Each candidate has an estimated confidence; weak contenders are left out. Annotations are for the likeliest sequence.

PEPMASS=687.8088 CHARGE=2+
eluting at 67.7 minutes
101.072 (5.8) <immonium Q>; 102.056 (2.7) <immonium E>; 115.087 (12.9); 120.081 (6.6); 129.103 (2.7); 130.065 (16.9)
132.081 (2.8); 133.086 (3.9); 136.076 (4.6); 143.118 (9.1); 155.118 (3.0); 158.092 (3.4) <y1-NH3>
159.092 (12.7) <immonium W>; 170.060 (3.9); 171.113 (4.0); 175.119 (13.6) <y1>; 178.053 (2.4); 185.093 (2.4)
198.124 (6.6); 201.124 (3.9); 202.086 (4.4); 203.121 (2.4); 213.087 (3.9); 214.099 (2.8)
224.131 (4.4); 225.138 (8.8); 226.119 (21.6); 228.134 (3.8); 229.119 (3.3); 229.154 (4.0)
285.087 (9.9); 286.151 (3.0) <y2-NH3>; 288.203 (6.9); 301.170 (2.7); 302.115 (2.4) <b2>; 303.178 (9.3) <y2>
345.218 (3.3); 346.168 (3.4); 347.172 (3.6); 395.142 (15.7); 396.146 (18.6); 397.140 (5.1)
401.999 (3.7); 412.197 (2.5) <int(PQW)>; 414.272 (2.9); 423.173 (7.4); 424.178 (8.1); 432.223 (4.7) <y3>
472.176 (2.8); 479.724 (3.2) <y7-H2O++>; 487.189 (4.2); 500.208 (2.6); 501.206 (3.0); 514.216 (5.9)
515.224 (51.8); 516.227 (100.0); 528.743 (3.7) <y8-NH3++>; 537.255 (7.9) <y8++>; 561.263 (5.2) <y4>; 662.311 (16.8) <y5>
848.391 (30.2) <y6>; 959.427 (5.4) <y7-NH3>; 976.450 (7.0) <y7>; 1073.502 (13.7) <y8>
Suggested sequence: WDPQWTEEQR
Confidence: confident
PTMs: none; Formula: C61H83N17O20; Mass error: +2.2 ppm; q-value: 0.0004; Protein match: Glycerol kinase (glpK, I7FVN6); Taxon: Mycolicibacterium smegmatis; Neutral mass: 1373.603 Da; Residues whose order the peaks leave open: W1-D2

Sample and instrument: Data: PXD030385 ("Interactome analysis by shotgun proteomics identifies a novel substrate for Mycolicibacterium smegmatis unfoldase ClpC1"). The sample derives from Mycolicibacterium smegmatis MC2 155. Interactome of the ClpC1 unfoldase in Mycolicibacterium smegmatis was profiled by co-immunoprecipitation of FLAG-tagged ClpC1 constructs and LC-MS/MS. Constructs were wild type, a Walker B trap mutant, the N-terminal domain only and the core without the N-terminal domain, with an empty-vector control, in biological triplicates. Experimental condition: strain: MC2155; treatment: anti-FLAG co-immunoprecipitation. Protein digestion was performed with trypsin. Analysis was carried out on Q Exactive.